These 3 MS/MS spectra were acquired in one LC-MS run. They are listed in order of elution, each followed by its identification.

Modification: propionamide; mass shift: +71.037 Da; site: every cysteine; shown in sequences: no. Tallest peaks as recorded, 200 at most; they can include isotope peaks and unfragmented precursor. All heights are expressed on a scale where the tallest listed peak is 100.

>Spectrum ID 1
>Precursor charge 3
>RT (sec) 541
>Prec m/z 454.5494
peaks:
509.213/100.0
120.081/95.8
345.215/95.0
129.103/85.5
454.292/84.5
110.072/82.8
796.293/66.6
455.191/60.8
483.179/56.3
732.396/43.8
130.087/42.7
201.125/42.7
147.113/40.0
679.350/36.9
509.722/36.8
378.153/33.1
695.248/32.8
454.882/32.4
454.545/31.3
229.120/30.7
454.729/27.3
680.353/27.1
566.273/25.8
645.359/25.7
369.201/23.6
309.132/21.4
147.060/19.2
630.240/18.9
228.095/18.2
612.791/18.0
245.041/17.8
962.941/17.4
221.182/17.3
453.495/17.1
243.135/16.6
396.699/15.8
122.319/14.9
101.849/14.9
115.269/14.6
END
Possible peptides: {"HGGGCFSGKDPTK": 0.99}
What each peak is:
- 509.213: b10^2+
- 120.081: F immonium
- 345.215: y3
- 129.103: y1-H2O
- 110.072: H immonium
- 483.179: b5
- 732.396: y7
- 130.087: y1-NH3
- 147.113: y1
- 645.359: y6
- 309.132: b4
- 612.791: y12^2+

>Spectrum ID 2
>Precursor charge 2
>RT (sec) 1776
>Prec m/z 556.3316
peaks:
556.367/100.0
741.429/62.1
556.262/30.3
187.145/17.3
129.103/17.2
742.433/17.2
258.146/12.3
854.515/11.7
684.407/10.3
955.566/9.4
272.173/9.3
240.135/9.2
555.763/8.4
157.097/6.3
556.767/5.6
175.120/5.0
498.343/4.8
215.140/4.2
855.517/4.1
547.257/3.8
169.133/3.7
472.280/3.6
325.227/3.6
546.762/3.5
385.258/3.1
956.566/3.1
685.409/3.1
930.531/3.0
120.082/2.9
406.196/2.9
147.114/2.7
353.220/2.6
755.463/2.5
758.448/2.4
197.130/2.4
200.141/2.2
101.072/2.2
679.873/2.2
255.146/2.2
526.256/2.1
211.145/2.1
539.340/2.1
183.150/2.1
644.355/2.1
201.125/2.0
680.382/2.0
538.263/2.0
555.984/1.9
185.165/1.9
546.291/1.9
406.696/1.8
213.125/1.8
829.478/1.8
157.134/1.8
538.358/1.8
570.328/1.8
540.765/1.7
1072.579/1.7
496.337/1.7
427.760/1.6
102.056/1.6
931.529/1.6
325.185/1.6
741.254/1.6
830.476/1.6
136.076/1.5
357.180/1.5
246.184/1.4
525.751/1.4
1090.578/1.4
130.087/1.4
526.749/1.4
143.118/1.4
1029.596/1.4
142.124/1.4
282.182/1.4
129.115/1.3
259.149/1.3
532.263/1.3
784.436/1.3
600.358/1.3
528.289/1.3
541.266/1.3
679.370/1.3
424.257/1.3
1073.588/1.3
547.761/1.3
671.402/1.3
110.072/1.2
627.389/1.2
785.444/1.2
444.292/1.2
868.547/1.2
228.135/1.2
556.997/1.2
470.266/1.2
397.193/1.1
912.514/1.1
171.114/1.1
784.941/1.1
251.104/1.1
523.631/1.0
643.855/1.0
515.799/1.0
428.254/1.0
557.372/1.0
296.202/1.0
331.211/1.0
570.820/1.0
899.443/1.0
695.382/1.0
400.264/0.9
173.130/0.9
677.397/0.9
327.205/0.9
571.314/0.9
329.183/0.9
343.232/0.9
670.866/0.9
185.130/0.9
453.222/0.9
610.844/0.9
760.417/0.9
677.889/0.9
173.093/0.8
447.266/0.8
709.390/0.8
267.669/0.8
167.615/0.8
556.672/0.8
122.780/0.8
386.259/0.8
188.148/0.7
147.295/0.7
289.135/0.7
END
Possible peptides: {"GVTIGGELIPR": 0.99}
What each peak is:
- 741.429: y7
- 187.145: internal TI-CO
- 129.103: a2
- 742.433: y7 M+1
- 258.146: b3
- 854.515: y8
- 684.407: y6
- 955.566: y9
- 272.173: y2
- 240.135: b3-H2O
- 157.097: b2
- 175.120: y1
- 498.343: y4
- 215.140: internal TI
- 855.517: y8 M+1
- 385.258: y3
- 956.566: y9 M+1
- 685.409: y6 M+1
- 353.220: b4-H2O
- 197.130: internal TI-H2O
- 255.146: y2-NH3
- 211.145: internal IP
- 183.150: internal IP-CO
- 201.125: internal VT
- 427.760: y8^2+
- 102.056: E immonium
- 357.180: internal IGGE
- 143.118: internal IG-CO
- 129.115: R immonium
- 259.149: b3 M+1
- 627.389: y5
- 228.135: internal IGG
- 171.114: internal IG
- 428.254: b5
- 173.130: internal VT-CO
- 329.183: internal TIGG
- 709.390: b8-H2O
- 386.259: y3 M+1
- 188.148: internal TI-CO M+1

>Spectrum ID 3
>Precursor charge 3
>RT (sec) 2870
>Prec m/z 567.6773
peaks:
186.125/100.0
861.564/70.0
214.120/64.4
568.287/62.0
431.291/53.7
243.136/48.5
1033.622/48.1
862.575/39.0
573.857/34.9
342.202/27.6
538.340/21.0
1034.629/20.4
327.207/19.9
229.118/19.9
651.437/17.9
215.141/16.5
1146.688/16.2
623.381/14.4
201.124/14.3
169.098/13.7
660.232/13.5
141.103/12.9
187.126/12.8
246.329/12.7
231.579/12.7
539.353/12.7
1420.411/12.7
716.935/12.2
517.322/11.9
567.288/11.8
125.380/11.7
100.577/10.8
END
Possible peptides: {"NVIEVIGDPLIHLLR": 0.99}
What each peak is:
- 186.125: a2
- 861.564: y7
- 214.120: b2
- 431.291: y7^2+
- 243.136: internal IE
- 1033.622: y9
- 862.575: y7 M+1
- 573.857: y10^2+
- 342.202: internal VIE
- 538.340: y4
- 1034.629: y9 M+1
- 327.207: b3
- 229.118: internal EV
- 651.437: y5
- 215.141: internal IE-CO
- 1146.688: y10
- 623.381: y11^2+
- 201.124: internal EV-CO
- 187.126: a2 M+1
- 517.322: y9^2+

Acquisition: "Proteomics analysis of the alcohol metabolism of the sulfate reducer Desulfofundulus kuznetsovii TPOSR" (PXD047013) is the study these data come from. Species: Desulfofundulus sp. TPOSR. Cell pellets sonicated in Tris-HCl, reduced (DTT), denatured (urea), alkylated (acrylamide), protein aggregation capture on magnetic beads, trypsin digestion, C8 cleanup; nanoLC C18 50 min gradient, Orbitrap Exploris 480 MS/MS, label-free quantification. The sample: strain: TPOSR (DSM 110707); genome: GCF_011393055.1; material: cells; treatment: lactate (20 mM) as electron donor; time: mid-exponential phase. Digestion was done with trypsin. Acquisition: HCD on Orbitrap Exploris 480.